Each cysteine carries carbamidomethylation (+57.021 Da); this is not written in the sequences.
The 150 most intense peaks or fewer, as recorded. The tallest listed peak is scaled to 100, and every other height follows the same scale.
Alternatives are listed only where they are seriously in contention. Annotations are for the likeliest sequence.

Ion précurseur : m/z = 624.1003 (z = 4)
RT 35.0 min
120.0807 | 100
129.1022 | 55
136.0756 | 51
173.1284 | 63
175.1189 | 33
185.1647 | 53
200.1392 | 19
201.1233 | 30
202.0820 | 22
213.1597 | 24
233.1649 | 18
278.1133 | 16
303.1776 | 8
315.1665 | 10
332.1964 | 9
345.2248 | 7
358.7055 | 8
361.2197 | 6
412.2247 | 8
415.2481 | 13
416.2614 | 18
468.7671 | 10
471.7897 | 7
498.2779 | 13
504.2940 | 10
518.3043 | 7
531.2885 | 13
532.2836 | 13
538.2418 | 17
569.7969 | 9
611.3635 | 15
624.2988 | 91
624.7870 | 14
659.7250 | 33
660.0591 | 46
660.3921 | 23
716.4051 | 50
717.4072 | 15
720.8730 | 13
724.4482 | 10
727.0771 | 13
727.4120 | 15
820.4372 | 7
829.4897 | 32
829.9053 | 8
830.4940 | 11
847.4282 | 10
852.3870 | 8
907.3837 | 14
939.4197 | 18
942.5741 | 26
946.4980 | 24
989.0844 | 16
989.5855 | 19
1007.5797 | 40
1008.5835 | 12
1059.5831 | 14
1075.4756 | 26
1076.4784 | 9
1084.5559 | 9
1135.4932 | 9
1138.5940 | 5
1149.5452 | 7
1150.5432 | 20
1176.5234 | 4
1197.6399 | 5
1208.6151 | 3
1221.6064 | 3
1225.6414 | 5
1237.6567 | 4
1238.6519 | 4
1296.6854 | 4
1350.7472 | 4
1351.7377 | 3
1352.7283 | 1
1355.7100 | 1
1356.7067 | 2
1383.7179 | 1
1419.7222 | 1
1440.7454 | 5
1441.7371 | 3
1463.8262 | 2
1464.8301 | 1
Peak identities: 175.1189 [y1 +R], 416.2614 [y4 +GLA], 531.2885 [y5 +D], 716.4051 [y7 +GK], 358.7055 [y7^2], 829.4897 [y8 +L], 415.2481 [y8^2], 942.5741 [y9 +I], 471.7897 [y9^2], 989.0844 [y18^2], 659.7250 [y18^3], 727.0771 [y20^3 +SD], 202.0820 [b2 +NS], 315.1665 [b3 +L], 660.0591 [y18^3 M+1], 660.3921 [y18^3 M+2], 717.4072 [y7 M+1], 727.4120 [y20^3 M+1], 830.4940 [y8 M+1], 989.5855 [y18^2 M+1]
Match: NSLSDPNIDRINLVILGKDGLAR
Est. probability: 90%
Modified residues: none
Formula: C107H185N33O35
Explained intensity: 30%
Source protein: Rho GTPase-activating protein 35 (ARHGAP35, Q9NRY4)
Measured neutral mass: 2492.372 Da

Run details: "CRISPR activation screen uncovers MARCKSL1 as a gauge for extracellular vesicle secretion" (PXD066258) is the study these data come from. The material is from Homo sapiens. Protease: trypsin. Tandem mass spectra were obtained by HCD.